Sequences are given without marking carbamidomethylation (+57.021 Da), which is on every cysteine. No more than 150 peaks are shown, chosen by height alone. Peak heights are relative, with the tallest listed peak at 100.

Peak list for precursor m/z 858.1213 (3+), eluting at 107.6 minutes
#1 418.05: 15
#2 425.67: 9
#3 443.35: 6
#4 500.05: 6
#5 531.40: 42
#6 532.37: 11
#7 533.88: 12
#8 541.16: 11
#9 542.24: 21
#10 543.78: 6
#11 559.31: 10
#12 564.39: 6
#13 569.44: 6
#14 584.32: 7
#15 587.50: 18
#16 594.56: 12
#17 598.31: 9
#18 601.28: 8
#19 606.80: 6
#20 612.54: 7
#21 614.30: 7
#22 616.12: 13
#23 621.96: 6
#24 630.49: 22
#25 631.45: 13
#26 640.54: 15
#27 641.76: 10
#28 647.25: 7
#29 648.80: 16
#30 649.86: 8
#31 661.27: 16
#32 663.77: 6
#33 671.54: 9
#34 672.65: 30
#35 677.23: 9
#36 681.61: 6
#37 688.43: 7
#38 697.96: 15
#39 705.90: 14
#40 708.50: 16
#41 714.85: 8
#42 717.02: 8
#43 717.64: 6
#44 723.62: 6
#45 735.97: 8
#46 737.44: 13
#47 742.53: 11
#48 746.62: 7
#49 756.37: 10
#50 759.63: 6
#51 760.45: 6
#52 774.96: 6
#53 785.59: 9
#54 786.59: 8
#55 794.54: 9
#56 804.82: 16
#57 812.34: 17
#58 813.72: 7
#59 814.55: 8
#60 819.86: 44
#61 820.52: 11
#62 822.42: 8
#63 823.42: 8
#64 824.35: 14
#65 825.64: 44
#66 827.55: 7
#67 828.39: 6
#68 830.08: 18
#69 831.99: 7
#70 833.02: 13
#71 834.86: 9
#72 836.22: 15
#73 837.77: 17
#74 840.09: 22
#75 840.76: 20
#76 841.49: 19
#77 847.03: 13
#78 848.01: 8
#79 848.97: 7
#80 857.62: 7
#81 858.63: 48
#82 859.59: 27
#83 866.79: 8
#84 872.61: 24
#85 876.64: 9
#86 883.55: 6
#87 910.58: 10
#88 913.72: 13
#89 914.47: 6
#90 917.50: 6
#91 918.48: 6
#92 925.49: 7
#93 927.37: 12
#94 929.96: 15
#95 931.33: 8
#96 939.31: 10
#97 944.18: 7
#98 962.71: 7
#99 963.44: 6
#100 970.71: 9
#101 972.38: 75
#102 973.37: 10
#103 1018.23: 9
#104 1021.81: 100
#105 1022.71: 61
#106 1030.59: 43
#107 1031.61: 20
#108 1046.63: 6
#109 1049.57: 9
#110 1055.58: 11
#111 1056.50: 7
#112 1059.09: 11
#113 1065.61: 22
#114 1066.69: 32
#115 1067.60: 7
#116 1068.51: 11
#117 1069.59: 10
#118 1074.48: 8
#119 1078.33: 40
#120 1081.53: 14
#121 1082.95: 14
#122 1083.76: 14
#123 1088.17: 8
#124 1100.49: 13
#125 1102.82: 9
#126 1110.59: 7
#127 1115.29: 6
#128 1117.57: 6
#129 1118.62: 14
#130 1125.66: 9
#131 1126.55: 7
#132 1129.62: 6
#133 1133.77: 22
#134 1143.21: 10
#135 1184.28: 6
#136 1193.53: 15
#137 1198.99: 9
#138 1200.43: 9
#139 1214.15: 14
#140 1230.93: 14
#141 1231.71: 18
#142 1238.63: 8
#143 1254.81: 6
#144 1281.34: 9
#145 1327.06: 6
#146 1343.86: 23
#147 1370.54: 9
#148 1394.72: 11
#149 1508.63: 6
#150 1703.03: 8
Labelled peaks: 1021.81 -> y17++ or b17++ | 972.38 -> b16++ | 1030.59 -> b8 | 531.40 -> y4 or b4 | 1078.33 -> y18++ or b18++ | 672.65 -> b11++ | 872.61 -> y7 | 1343.86 -> b11 | 630.49 -> y5 | 1031.61 -> b8 M+1 | 616.12 -> b10++ | 794.54 -> b13++ | 612.54 -> y5-H2O | 917.50 -> b7 | 1117.57 -> b9
Suggested sequence: [Formyl]-ELFLKEEISLLEDLNQVIENR 0.65
Observed mass: 2571.342 Da

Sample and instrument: Origin (species): Mus musculus. Conditions of this sample: material: heart; extract: phosphopeptide enrichment (Fe-IMAC); method: LTQ Orbitrap Velos, CID ion trap MS/MS. Enzyme: trypsin. Fragmentation mode: CID. Fragment tolerance: 0.5 m/z.